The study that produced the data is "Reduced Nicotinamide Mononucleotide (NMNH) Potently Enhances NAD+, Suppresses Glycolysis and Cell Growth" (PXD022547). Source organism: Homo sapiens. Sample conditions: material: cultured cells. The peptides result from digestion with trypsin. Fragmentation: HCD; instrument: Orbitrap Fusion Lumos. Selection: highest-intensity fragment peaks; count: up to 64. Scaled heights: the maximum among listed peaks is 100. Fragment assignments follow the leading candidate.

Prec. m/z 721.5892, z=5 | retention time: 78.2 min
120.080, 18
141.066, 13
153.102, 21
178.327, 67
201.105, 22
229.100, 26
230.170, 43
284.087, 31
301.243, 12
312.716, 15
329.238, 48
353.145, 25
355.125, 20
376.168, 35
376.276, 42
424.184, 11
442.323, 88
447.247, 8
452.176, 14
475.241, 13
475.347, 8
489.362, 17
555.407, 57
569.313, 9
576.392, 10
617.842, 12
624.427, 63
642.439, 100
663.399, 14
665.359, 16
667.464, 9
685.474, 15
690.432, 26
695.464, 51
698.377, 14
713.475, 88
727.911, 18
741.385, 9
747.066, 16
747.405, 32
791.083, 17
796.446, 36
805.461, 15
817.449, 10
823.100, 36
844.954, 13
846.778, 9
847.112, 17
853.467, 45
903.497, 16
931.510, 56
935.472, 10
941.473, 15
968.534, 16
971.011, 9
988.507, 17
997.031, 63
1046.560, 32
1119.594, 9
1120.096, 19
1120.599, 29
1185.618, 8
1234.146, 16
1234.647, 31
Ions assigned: no ion series assigned
What it could be: no peptide assigned